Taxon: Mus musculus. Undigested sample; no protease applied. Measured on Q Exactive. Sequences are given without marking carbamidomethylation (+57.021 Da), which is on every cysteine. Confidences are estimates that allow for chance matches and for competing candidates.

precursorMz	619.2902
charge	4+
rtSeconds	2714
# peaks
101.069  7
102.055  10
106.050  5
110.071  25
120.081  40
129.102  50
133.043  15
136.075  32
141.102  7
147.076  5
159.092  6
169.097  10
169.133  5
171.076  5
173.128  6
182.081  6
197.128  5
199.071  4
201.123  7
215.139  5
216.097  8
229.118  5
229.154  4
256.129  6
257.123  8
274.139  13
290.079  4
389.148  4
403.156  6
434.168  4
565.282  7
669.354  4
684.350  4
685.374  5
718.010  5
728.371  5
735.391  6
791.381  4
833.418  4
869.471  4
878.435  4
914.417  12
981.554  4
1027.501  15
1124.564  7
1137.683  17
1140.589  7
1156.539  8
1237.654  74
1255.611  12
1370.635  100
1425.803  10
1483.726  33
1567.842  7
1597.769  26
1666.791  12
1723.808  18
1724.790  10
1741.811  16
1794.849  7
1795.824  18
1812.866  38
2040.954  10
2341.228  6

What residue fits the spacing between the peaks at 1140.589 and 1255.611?
Measured gap 115.022 versus residue mass 115.027: a match to aspartate (D).

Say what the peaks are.
y1 +S at 106.050, y3 +PA at 274.139, y4 +C at 434.168, b5 at 565.282, b8 +PHD at 914.417, b9 +I at 1027.501, b10 +I at 1140.589, b11 +D at 1255.611, b12 +D at 1370.635, b13 +I at 1483.726, b14 +N at 1597.769, b16 +SG at 1741.811, b17 +A at 1812.866, b19 +VE at 2040.954, y3-H2O at 256.129, b15-H2O at 1666.791, b16-H2O at 1723.808, b16-NH3 at 1724.790, b17-H2O at 1794.849, b17-NH3 at 1795.824, PA-CO internal at 141.102, PA internal at 169.097, DI-CO internal at 201.123, SGA internal at 216.097, DI internal at 229.118, EC internal at 290.079, VEC internal at 389.148, E immonium at 102.055, H immonium at 110.071, C(cam) immonium at 133.043

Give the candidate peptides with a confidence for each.
VDGRHPHDIIDDINSGAVECPAS
Probability correct: 99%

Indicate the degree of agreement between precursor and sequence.
m/z calculated: 619.2896. Resulting error: +1.0 ppm.